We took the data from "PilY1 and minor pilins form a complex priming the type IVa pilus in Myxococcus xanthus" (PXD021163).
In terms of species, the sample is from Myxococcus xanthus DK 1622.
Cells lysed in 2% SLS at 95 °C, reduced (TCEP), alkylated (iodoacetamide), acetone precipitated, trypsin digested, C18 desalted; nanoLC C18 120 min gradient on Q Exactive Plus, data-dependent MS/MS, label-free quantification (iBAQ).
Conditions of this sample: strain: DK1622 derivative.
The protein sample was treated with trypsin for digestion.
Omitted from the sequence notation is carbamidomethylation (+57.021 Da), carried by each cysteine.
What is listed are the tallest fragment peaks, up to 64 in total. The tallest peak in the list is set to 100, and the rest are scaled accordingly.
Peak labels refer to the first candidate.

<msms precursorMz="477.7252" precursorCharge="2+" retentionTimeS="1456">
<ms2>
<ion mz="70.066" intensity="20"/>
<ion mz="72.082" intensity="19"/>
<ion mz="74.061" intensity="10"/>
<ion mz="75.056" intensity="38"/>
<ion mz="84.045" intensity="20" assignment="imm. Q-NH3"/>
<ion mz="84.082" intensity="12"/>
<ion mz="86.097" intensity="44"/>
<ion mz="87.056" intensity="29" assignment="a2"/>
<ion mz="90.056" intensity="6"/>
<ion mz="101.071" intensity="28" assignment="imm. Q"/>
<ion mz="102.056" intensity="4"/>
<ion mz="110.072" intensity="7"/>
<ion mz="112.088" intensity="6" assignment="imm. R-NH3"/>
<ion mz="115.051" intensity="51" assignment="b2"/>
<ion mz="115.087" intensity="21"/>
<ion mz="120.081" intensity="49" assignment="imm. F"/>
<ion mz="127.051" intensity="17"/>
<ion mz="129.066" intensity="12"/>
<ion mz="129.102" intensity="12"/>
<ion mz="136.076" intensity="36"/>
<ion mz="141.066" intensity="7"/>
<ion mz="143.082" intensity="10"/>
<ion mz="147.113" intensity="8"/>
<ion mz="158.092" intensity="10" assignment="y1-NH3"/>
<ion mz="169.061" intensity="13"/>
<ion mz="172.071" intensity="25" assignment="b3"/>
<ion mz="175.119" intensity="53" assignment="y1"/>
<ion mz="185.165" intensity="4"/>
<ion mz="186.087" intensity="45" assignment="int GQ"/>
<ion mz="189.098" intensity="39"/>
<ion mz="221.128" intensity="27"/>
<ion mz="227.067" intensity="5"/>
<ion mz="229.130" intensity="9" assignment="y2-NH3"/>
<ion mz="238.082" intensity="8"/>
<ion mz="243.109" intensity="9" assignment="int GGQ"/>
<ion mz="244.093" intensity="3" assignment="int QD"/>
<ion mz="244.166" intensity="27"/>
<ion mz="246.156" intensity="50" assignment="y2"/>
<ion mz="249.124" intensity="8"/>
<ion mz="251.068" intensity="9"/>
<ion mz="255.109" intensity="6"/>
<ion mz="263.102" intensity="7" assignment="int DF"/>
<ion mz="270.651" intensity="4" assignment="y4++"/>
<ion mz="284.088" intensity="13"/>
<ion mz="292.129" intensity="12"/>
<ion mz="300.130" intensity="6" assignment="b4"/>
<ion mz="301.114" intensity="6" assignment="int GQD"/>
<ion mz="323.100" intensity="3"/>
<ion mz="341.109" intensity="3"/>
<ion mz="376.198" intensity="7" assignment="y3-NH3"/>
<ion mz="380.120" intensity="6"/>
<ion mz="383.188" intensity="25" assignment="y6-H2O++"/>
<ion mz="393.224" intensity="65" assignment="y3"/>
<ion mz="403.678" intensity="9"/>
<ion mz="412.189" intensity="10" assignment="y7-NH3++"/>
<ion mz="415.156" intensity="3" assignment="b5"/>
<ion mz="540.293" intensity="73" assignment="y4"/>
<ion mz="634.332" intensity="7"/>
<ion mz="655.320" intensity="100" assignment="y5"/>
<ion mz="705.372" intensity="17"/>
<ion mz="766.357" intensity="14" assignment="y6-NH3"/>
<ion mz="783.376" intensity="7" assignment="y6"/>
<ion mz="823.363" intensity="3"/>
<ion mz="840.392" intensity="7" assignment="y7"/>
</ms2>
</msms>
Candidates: {"GGGQDFFAR": "very strong"}
PTMs: none
Molecular formula: C42H59N13O13
Calculated mass: 953.4355 Da
Error: +0.3 ppm
Intensity explained: 59%
Organism: Myxococcus xanthus
Precursor neutral mass: 953.436 Da
Order not fixed by the main ion series: none